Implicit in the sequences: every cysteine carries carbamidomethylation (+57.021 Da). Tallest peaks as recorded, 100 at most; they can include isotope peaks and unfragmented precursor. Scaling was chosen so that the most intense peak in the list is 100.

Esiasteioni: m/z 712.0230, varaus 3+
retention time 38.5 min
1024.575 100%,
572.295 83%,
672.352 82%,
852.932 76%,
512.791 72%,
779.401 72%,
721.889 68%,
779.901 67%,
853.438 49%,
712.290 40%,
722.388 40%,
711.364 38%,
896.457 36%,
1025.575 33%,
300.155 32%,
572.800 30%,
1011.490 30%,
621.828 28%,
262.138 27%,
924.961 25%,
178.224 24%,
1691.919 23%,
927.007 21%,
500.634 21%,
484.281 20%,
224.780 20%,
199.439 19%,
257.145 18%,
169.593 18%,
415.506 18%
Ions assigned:
mz,ion
572.295,y11²⁺
621.828,y12²⁺ +V
672.352,y13²⁺ +T
721.889,y14²⁺ +V
779.401,y15²⁺ +D
852.932,y16²⁺ +F
896.457,y17²⁺ +S
924.961,y18²⁺ +G
572.800,y11²⁺ M+1
722.388,y14²⁺ M+1
779.901,y15²⁺ M+1
853.438,y16²⁺ M+1
Leading candidate: LGDGSFDVTVPAGVSTQRGDR
Probability: 90%
Competing matches: none close
Molecular formula: C89H144N28O33 | Calculated mass: 2133.0451 Da | Matched intensity: 53% | Bonds covered: 8 of 20 | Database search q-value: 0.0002 | Protein: Trehalose import ATP-binding protein SugC (MSMEG_3269, A0QXE2) | Order taken from the database: L1-D3, P11-R21

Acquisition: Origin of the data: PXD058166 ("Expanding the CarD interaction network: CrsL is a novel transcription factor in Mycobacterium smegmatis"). The sample comes from Mycolicibacterium smegmatis. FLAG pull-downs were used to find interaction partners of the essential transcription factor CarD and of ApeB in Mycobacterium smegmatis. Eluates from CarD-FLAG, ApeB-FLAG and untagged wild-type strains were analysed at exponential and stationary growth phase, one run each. Experimental condition: material: cells; genotype: wild type (untagged); time: stationary phase (24 h); medium: Middlebrook 7H9 with 0.2% glycerol and 0.05% Tween 80; extract: anti-FLAG immunoprecipitation eluate. Digestion enzyme: trypsin. MS instrument: Orbitrap Fusion Lumos | fragmentation: HCD.